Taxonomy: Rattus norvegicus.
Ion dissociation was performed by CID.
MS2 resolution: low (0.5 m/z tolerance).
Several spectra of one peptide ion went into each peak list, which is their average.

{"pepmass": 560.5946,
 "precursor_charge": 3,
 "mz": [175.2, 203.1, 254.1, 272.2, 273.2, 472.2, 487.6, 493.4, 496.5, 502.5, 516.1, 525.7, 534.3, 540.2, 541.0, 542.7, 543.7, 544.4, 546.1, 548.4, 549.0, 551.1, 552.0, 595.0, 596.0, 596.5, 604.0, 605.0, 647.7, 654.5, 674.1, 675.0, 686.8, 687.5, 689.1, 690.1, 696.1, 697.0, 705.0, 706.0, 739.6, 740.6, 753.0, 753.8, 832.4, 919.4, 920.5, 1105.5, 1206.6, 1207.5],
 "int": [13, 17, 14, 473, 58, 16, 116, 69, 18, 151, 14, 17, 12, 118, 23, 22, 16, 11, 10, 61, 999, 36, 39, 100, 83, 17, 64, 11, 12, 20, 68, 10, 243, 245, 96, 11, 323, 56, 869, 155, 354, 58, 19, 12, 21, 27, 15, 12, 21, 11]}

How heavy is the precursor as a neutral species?
1678.762 Da; that is (m/z − 1.00728) times 3.

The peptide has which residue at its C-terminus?
R, that is, arginine.

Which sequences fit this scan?
TTTWSKPTM[Oxidation]QDDPR (prob. 0.99)

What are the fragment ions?
272.2 y2, 493.4 y12+++, 502.5 y4, 687.5 b6-H2O, 689.1 y11++, 696.1 b12-H2O++, 705.0 b12++, 739.6 y12++

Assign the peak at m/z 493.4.
The peak at m/z 493.4 is assigned to y12+++, which represents the last 12 residues (TWSKPTMQDDPR), charge 3+.

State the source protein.
E3 ubiquitin-protein ligase NEDD4 (Nedd4, Q62940), residues 427 to 440.